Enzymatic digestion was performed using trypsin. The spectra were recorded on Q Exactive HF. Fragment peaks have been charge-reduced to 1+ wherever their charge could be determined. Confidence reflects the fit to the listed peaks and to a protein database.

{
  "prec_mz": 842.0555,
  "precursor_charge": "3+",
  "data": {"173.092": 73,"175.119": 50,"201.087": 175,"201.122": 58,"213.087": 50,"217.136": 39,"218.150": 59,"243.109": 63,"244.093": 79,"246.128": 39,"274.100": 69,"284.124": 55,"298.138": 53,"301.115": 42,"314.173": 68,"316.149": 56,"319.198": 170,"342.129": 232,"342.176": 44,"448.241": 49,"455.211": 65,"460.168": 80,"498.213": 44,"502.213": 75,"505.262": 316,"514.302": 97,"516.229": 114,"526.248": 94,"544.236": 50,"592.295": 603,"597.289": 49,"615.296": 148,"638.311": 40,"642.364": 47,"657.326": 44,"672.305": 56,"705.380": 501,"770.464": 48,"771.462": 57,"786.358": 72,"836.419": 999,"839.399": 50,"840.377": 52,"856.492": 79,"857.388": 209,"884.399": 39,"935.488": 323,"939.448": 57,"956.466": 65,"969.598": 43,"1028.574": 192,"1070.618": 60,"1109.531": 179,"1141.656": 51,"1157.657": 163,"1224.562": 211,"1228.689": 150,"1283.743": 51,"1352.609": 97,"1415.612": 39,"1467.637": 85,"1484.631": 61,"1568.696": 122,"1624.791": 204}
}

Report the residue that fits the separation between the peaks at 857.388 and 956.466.
The difference is 99.078, which corresponds to valine (V), residue mass 99.068.

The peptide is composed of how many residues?
It contains 25 residues.

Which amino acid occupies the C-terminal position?
Lysine [K].

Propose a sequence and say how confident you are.
AEISDVGNAVTDGADC[+71.0371]VMLSGETAK, 90%

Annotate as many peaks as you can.
y2 218.150; y3 319.198; y4 448.241; y5 505.262; y6 592.295; y7 705.380; y8 836.419; y9 935.488; y10 1109.531; y11 1224.562; y13 1352.609; y14 1467.637; y15 1568.696; b2 201.087; b3 314.173; b5 516.229; b6 615.296; b8 786.358; b9 857.388; b10 956.466; b15 1415.612; y2-NH3 201.122; b5-H2O 498.213; b6-H2O 597.289; b9-H2O 839.399; b9-NH3 840.377; b10-NH3 939.448; a2 173.092; GNA internal 243.109; DGA internal 244.093; ISD-H2O internal 298.138; ISD internal 316.149; VGNA internal 342.176